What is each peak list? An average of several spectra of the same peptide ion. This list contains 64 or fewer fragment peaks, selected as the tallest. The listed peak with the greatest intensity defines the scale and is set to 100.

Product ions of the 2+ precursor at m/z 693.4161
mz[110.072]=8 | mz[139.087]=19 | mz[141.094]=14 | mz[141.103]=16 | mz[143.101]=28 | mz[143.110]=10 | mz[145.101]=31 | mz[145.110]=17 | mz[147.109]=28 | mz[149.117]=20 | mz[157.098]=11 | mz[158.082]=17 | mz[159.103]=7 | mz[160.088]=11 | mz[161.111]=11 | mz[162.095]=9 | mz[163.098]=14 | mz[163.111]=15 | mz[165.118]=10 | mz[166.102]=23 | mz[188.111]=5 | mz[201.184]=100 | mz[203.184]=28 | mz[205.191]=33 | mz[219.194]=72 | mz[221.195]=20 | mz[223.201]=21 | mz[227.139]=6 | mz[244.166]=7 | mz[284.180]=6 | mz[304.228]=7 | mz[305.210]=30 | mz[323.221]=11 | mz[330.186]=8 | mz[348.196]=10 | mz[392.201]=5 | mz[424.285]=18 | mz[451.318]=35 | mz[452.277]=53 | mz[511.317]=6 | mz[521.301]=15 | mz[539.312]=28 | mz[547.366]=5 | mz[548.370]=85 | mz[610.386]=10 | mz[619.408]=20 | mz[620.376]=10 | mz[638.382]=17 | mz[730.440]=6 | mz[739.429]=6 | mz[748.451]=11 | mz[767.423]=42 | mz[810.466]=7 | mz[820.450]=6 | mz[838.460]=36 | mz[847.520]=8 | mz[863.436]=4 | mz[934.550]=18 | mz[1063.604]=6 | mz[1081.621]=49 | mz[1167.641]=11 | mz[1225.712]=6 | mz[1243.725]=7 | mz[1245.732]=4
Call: (+304.21)-FSVEAPK(+304.21) [confident, 99%]
Chemical formula: C50[13C]14H104N14[15N]2O17; Theoretical neutral mass: 1384.8176 Da; Intensity explained: 38%; Bond coverage: 6 of 6; Source protein: Large ribosomal subunit protein uL4 (rplD, P60723); Location: 124-130; Stretches of unproven order: none
Assigned peaks:
ion	m/z
y(2)	548.37
b(1)	452.28
b(4)	767.42
b(5)	838.46
y(1)	451.32
intact tag	305.21
b(2)	539.31
y(3)	619.41
a(1)	424.29
y(6)	934.55
b(3)	638.38
b(2)-18	521.30
y(4)	748.45
a(3)	610.39
b(3)-18	620.38
y(5)	847.52
a(5)	810.47
b(5)-18	820.45
y(4)-18	730.44
a(4)	739.43
a(2)	511.32

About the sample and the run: Source organism: Escherichia coli. The fragmentation method was HCD.